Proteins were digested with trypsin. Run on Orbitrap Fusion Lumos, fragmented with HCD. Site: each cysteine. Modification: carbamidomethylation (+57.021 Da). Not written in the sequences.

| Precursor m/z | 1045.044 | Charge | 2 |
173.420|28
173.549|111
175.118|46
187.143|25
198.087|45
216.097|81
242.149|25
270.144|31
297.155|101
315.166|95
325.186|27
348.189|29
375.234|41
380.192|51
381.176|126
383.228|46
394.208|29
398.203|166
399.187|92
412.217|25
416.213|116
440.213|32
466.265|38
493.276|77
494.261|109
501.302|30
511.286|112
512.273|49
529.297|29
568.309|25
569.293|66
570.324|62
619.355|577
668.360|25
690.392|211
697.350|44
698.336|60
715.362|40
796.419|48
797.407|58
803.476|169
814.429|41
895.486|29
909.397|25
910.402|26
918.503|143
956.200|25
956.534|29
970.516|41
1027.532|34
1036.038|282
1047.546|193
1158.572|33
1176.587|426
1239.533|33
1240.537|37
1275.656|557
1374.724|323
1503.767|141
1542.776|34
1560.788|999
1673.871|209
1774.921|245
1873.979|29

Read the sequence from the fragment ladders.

Precursor at m/z 1045.044 and 2+, hence neutral mass 2088.073 Da.

Here is the y series, read from the C-terminus and starting from water plus a proton (19.018):
y1 175.118: +156.100 = R
y3 375.234: +200.116 = a gap that could be L/I + S, or T + V
y5 619.355: +244.121 = a gap that could be F + P, or L/I + M
y6 690.392: +71.037 = A
y7 803.476: +113.084 = L/I
y8 918.503: +115.027 = D
y9 1047.546: +129.043 = E
y10 1176.587: +129.041 = E
y11 1275.656: +99.069 = V
y12 1374.724: +99.068 = V
y13 1503.767: +129.043 = E
y14 1560.788: +57.021 = G
y15 1673.871: +113.083 = L/I
y16 1774.921: +101.050 = T
y17 1873.979: +99.058 = V
Beyond the last y ion, up to the whole peptide (MH+): 215.10 = a gap that could be N + T, or Q + S

We read the b series from the N-terminus, starting from a proton (1.007):
b2 216.097: +215.090 = a gap that could be N + T, or Q + S
b3 315.166: +99.069 = V
b4 416.213: +101.047 = T
b5 529.297: +113.084 = L/I
b(n) 715.362: +186.065 = a gap that could be W, or A + D, or E + G
b(n) 814.429: +99.067 = V

Sequence with mass gaps: (215.090 Da)VTLGEVVEEDLA(244.121 Da)(200.116 Da)R. L = Leu or Ile.

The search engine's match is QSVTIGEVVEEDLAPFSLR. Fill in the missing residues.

Gap 215.090 -> QS (215.091)
Gap 244.121 -> PF (244.121)
Gap 200.116 -> SL (200.116)
Peptide mass: 2088.074 Da (calculated).

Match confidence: 99%
Identified fragments:
y1	175.118
y3	375.234
y5	619.355
y6	690.392
y7	803.476
y8	918.503
y9	1047.546
y10	1176.587
y11	1275.656
y12	1374.724
y13	1503.767
y14	1560.788
y15	1673.871
y16	1774.921
y17	1873.979
b2	216.097
b3	315.166
b4	416.213
b5	529.297
b7	715.362
b8	814.429
y10-H2O	1158.572
y14-H2O	1542.776
b2-H2O	198.087
b3-H2O	297.155
b4-H2O	398.203
b4-NH3	399.187
b5-H2O	511.286
b5-NH3	512.273
b6-H2O	568.309
b6-NH3	569.293
b7-H2O	697.350
b7-NH3	698.336
b8-H2O	796.419
b8-NH3	797.407
b9-H2O	895.486
a5	501.302
parent-H2O^2	1036.038
internal FSL	348.189